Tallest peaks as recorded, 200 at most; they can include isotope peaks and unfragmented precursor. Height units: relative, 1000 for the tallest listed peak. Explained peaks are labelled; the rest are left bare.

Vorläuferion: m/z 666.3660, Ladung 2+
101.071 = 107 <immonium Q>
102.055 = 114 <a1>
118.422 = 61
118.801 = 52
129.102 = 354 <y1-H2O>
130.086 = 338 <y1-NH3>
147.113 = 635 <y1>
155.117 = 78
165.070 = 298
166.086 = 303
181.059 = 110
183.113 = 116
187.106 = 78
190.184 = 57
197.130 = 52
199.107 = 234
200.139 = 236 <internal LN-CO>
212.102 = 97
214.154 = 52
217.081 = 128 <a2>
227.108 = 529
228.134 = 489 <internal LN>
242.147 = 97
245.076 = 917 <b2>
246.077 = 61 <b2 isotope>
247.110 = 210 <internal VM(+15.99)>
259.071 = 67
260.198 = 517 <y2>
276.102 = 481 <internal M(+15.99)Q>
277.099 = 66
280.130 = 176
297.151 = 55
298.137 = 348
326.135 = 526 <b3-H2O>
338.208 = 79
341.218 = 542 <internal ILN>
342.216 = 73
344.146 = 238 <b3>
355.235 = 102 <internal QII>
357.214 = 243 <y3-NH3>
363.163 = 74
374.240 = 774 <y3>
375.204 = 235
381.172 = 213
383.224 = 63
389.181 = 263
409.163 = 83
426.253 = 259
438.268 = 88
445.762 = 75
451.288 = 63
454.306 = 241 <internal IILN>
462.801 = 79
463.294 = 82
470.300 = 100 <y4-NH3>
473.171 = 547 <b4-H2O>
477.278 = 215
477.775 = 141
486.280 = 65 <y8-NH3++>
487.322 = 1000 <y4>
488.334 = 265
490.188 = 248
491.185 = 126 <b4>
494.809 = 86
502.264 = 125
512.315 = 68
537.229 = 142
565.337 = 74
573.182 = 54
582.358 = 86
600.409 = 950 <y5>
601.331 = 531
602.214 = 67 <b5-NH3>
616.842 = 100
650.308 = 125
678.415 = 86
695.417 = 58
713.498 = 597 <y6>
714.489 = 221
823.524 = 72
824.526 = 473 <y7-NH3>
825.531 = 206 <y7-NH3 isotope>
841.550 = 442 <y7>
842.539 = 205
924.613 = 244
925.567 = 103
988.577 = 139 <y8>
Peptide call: EDVM(+15.99)QIILNIK
Estimated confidence: very high
Modifications: oxidation on M4
Chemical formula: C58H102N14O19S
Precursor mass error: +0.6 ppm
Bond coverage: 9 of 10
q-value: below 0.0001
Protein: DNA-directed RNA polymerase subunit alpha (rpoA, Q04ML1)
Position in protein: 71-81
Protein's organism: Streptococcus pneumoniae
Residues whose order the peaks leave open: E1-D2

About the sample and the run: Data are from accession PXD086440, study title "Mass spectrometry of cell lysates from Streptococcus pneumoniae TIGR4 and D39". The study's record names Streptococcus pneumoniae TIGR4 and Streptococcus pneumoniae D39. The proteins underwent trypsin digestion. Run on Q Exactive HF.